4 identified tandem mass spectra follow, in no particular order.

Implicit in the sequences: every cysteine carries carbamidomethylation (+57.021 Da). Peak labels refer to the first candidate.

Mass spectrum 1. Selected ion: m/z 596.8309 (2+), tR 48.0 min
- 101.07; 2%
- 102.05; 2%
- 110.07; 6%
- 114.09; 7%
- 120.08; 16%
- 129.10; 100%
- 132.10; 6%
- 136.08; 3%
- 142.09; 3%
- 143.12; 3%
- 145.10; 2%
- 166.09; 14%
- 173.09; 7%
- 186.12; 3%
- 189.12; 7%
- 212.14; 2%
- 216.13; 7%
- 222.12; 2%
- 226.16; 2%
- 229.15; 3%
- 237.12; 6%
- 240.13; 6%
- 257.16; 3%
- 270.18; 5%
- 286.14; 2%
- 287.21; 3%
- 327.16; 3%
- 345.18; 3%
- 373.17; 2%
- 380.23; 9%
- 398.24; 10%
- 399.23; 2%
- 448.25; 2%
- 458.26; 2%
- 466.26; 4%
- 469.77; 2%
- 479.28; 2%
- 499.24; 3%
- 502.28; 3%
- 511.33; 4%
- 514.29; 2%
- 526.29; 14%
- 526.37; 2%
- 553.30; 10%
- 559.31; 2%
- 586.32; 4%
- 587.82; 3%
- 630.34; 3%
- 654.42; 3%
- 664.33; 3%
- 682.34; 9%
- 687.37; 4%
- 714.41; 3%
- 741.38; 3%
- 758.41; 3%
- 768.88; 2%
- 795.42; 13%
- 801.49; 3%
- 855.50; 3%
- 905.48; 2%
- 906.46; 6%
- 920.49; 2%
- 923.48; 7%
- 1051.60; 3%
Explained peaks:
ion	m/z
y1 +F	166.09
y2 +A	237.12
y4 +KT	466.26
y5 +S	553.30
y6 +E	682.34
y7 +I	795.42
y8 +Q	923.48
y9 2+ +K	526.29
b1 +[Acetyl]-V	142.09
b2 +K	270.18
b3 +Q	398.24
b4 +I	511.33
b7 +ESK	855.50
b9 2+ +TA	514.29
y4-H2O	448.25
y6-H2O	664.33
y8-NH3	906.46
b3-H2O	380.23
b8-H2O 2+	469.77
a1	114.09
p-H2O 2+	587.82
internal ESK-H2O	327.16
internal ESK	345.18
internal IESK	458.26
immonium Q	101.07
immonium E	102.05
immonium F	120.08
Peptide matches:
* [Acetyl]-VKQIESKTAF	0.99
Calculated mass: 1191.6499 Da; Order taken from the database: none

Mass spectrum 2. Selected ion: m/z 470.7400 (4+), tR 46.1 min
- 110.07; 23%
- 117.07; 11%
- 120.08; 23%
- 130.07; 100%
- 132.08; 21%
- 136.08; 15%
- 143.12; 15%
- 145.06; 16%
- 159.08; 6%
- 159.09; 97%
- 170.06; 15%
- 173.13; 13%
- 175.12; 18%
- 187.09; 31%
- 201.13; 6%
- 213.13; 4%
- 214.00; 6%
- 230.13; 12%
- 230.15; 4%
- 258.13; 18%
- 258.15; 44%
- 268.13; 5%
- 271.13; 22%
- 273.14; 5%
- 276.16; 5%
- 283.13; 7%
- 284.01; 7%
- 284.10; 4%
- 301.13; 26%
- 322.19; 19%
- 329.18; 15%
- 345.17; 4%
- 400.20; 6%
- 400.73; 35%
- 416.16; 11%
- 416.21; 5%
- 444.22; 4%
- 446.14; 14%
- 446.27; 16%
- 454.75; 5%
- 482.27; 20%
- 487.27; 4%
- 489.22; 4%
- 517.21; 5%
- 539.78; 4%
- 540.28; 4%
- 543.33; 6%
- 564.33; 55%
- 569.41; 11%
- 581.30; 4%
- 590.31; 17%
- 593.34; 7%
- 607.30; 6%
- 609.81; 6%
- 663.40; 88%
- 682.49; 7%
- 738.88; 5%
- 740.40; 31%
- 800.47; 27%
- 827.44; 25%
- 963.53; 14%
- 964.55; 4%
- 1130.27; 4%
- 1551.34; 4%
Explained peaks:
ion	m/z
y4	564.33
y5 +V	663.40
y6 +H	800.47
y6 2+	400.73
y7 +Y	963.53
y7 2+	482.27
y8 2+ +D	539.78
y9 2+ +T	590.31
b2 +SG	145.06
b3 +I	258.15
b4 +A	329.18
y9-H2O 2+	581.30
a2	117.07
a3	230.15
internal AW-CO	230.13
internal AW	258.13
internal YH-CO	273.14
internal YH	301.13
internal YHV	400.20
internal DYH	416.16
internal TDYH	517.21
immonium H	110.07
immonium F	120.08
immonium Y	136.08
immonium W	159.09
y8 2+ isotope	540.28
Peptide matches:
* SGIAWWTDYHVKFRN	0.99
Calculated mass: 1878.9166 Da; Order taken from the database: S1-G2, K12-N15

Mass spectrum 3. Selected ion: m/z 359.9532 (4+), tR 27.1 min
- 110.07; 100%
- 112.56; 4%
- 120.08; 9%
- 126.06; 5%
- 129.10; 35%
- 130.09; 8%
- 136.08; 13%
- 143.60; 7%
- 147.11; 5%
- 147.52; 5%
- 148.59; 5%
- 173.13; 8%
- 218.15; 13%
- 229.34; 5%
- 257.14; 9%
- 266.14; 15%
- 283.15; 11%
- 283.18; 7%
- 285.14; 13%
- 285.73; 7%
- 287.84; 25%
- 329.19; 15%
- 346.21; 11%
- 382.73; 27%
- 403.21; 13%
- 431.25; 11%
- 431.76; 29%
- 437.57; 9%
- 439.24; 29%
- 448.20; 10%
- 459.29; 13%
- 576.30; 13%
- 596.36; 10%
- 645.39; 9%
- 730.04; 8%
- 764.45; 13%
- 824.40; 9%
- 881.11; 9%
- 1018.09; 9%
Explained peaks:
ion	m/z
y1 +K	147.11
y2 +A	218.15
y3 +Q	346.21
y4 +L	459.29
y5 +H	596.36
y7 +PA	764.45
y7 2+	382.73
y8 2+ +P	431.25
y8 3+	287.84
b3 +KYF	439.24
b4 +H	576.30
y1-H2O	129.10
y1-NH3	130.09
y3-NH3	329.19
b7-NH3	824.40
internal FH-CO	257.14
internal FH	285.14
internal HPPA	403.21
internal YFH	448.20
immonium H	110.07
immonium F	120.08
immonium Y	136.08
Peptide matches:
* KYFHPPAHLQAK	0.99
Calculated mass: 1435.7725 Da; Order taken from the database: K1-F3, P6-A7

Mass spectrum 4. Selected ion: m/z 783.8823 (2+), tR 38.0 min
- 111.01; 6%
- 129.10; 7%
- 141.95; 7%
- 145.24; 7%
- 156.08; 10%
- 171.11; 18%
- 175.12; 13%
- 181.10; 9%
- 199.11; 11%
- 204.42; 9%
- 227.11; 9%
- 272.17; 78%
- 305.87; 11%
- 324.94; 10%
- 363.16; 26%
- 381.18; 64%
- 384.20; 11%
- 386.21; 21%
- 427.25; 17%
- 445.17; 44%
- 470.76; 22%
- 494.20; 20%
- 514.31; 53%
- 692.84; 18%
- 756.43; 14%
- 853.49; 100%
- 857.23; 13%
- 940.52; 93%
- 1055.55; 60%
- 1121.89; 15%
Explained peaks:
ion	m/z
y1 +R	175.12
y2 +P	272.17
y3 +N	386.21
y4 +K	514.31
y6 +LE	756.43
y7 +P	853.49
y7 2+	427.25
y8 +S	940.52
y8 2+	470.76
y9 +D	1055.55
y12 2+ +PTM	692.84
b4	381.18
b4-H2O	363.16
b5-H2O	494.20
internal PT-CO	171.11
internal PT-H2O	181.10
internal PT	199.11
internal PTMD	445.17
Peptide matches:
* [Gln->pyro-Glu]-QAPTMDSPLEKNPR	0.99
Calculated mass: 1565.7508 Da; Order taken from the database: Q1-A2, P3-T4, L9-E10

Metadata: Sample: Homo sapiens. MS/MS fragmentation: HCD.